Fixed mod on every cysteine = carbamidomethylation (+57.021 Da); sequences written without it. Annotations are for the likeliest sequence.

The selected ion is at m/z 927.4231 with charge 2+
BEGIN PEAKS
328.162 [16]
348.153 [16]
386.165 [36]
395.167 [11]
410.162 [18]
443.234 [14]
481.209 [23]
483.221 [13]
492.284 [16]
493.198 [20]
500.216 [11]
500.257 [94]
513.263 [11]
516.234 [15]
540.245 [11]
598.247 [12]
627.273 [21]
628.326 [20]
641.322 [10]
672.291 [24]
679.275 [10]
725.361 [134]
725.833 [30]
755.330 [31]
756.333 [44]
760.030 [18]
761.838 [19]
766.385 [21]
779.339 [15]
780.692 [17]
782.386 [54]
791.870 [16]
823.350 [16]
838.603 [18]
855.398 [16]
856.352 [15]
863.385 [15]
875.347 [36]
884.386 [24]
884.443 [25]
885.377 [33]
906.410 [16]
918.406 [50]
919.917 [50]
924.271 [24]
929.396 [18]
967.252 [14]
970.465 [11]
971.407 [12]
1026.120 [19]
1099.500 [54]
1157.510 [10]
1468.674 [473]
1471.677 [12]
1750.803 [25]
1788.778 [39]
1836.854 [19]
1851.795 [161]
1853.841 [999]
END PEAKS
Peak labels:
| m/z | ion |
|---|---|
| 443.234 | y5 |
| 500.257 | y6 +G |
| 628.326 | y8 +GA |
| 725.361 | y9 +P |
| 782.386 | y10 +G |
| 970.465 | y12 +ST |
| 1099.500 | y13 +E |
| 1468.674 | y18 |
| 863.385 | y21^2+ +GAE |
| 386.165 | b5 |
| 483.221 | b6 +P |
| 540.245 | b7 +G |
| 627.273 | b8 +S |
| 755.330 | b10 +GA |
| 884.386 | b11 +E |
| 971.407 | b12 +S |
| 725.833 | y18-H2O^2+ |
| 918.406 | parent-H2O^2+ |
| 1853.841 | parent |
Suggested sequence: GAGAEPGSGAESTGPGAGPGGGR, almost certain
Elemental formula: C73H116N26O31
Calculated monoisotopic mass: 1852.8300 Da
From protein: Receptor accessory protein 6 (Reep6, D3YTR1)

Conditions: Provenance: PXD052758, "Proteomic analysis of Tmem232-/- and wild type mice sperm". The sample material stems from Mus musculus. Experimental condition: material: sperm from caudal epididymis; time: 8 weeks old; multiplexed genotypes: Tmem232 knockout and wild type. Peptides were generated by digestion with trypsin. The instrument used was timsTOF Pro. Peaks come from MaxQuant's processed lists, in which most multiply charged fragments are given as 1+.